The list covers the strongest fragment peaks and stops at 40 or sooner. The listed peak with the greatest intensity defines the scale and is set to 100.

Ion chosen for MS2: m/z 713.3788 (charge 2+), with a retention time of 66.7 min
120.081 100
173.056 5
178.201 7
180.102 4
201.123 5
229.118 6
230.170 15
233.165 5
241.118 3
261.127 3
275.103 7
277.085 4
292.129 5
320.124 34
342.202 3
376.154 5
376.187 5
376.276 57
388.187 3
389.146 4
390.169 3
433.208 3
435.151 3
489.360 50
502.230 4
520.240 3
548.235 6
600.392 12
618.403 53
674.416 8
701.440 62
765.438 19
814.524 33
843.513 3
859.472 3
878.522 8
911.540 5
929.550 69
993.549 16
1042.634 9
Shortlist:
- [Acetyl]-M[Oxidation]ASSILEM[Oxidation]IK[TMT6plex] [60%]
- [Acetyl]-M[Oxidation]ASSILM[Oxidation]EIK[TMT6plex] [35%]
Two adjacent residues could be the other way round.
Assigned peaks (top candidate): 230.170 (cleaved tag), 320.124 (a3+), 376.276 (y1+), 390.169 (internal LEM[Oxidation]), 435.151 (b4+), 489.360 (y2+), 520.240 (a5+), 548.235 (b5+), 701.440 (y4-CH4SO+), 765.438 (y4+), 814.524 (y5-CH4SO+), 878.522 (y5+)

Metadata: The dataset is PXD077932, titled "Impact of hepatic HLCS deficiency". The material is from Mus musculus. Sample conditions: run type: fraction series; material: liver; genotype: Hlcs floxed; time: 24 h fasted; tmt mix: eGFP-injected control and iCre-injected Hlcs liver knockout; fraction: 17. The digestion used trypsin. Data were collected with HCD fragmentation on Orbitrap Fusion Lumos.